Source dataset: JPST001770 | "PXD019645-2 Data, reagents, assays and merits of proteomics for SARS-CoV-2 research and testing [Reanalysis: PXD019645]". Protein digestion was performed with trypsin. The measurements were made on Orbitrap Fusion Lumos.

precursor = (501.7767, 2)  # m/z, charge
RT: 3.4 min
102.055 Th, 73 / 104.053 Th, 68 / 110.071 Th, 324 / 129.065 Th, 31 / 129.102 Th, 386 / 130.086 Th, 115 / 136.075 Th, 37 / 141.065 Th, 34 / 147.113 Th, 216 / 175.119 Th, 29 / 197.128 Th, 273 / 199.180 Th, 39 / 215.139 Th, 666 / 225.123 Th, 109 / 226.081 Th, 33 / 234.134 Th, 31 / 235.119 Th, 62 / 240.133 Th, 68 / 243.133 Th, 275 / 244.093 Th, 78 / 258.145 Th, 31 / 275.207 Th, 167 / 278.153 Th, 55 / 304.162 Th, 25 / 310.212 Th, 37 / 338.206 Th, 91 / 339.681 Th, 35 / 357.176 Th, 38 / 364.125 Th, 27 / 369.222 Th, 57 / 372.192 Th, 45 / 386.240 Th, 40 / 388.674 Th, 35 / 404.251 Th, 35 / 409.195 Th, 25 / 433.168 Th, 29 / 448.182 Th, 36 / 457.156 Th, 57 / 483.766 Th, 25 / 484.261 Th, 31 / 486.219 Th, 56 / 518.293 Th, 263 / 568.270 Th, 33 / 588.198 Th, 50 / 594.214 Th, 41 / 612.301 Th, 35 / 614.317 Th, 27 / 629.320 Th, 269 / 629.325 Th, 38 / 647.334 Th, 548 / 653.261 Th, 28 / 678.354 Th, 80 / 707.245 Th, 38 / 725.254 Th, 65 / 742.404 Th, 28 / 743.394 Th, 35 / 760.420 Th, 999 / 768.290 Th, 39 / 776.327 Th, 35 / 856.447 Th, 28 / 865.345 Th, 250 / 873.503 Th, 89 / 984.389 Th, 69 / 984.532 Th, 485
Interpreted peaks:
y1	147.113
y2	275.207
y3	404.251
y4	518.293
y5	647.334
y6	760.420
y7	873.503
b2	243.133
b7	856.447
y1-H2O	129.102
y1-NH3	130.086
y3-H2O	386.240
y5-H2O	629.325
y6-H2O	742.404
y6-NH3	743.394
b2-H2O	225.123
b3-H2O	338.206
a1	102.055
a2	215.139
internal EN-H2O	226.081
internal EK-H2O	240.133
internal EN	244.093
internal EK	258.145
internal LEN	357.176
internal LENE	486.219
Peptide call: ELLENEKK
ID confidence: 99%
Elemental formula: C43H75N11O16 | Error: -0.5 ppm | Explained intensity: 60% | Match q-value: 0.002 | Measured neutral mass: 1001.539 Da